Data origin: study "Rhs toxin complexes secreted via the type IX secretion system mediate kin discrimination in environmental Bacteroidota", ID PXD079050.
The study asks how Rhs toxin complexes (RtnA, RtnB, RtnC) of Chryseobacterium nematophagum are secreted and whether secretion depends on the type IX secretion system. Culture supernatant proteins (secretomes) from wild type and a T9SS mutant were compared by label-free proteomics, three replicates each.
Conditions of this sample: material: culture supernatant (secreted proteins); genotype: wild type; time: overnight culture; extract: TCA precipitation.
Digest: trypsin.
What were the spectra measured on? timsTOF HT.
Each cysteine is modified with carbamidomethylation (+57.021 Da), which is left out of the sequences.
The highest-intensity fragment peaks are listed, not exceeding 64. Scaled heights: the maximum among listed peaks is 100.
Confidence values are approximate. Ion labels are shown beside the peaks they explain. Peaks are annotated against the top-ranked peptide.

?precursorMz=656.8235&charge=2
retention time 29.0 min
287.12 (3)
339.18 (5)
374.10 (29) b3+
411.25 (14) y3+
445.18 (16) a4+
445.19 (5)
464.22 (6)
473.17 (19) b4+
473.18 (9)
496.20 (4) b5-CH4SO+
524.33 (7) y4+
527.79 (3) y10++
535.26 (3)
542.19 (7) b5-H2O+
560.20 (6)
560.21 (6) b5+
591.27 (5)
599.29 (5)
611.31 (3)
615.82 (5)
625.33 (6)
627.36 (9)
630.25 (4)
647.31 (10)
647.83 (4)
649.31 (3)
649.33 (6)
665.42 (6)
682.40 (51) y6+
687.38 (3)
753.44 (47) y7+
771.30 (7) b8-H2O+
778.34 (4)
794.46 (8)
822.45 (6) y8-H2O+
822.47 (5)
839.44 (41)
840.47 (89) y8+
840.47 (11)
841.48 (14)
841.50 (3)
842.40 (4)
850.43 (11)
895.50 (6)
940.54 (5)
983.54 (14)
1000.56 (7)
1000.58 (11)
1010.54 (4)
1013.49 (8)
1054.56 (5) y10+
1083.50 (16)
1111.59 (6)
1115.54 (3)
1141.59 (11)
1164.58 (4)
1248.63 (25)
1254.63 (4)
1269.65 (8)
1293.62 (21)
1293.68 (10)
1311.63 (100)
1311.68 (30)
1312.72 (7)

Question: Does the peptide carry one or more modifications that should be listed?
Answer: Modified: yes (cyclisation to pyroglutamate on the N-terminus and oxidation on M2).

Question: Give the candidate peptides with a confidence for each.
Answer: [Gln->pyro-Glu]-QM[Oxidation]DVSAGTIHVR - very high, 99%

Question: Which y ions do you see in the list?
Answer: y3, y4, y6, y7, y8 and y10.

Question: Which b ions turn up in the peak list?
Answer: b3, b4 and b5.